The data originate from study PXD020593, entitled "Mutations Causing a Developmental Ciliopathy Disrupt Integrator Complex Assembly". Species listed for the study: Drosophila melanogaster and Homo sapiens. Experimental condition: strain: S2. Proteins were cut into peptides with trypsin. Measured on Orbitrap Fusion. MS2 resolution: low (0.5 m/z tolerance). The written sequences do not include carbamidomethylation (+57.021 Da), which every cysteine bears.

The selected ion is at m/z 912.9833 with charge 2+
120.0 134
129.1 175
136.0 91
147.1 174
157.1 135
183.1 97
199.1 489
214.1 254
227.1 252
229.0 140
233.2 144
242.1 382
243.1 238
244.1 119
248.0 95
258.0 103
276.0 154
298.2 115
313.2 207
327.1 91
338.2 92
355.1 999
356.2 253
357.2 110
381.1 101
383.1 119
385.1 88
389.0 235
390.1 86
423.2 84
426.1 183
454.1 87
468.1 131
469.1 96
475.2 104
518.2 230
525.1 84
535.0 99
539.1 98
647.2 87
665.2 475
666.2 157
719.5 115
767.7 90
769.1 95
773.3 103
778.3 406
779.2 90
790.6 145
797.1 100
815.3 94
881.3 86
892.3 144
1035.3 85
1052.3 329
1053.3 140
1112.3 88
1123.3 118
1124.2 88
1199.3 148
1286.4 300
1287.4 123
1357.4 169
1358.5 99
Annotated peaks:
  120.0 immonium F
  147.1 y1
  199.1 a2
  227.1 b2
  258.0 y2-H2O
  276.0 y2
  327.1 a3
  338.2 b3-NH3
  355.1 b3
  356.2 b3 iso1
  389.0 y3
  390.1 y3 iso1
  468.1 b4
  518.2 y4
  539.1 b5
  647.2 y5-H2O
  665.2 y5
  666.2 y5 iso1
  773.3 b7
  778.3 y6
  779.2 y6 iso1
  892.3 y7
  1035.3 y8-NH3
  1052.3 y8
  1053.3 y8 iso1
  1199.3 y9
  1286.4 y10
  1287.4 y10 iso1
  1357.4 y11
  1358.5 y11 iso1
Call: LLQLASFCNIFELEK
Estimated confidence: 99%
Elemental formula: C84H133N19O24S; Monoisotopic mass: 1823.9492 Da; Error: +1.6 ppm; Intensity explained: 59%; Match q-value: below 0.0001; Protein: Eukaryotic translation initiation factor 3 subunit A (eIF3a, Q9VN25); Measured neutral mass: 1823.952 Da; Residues whose order the peaks leave open: none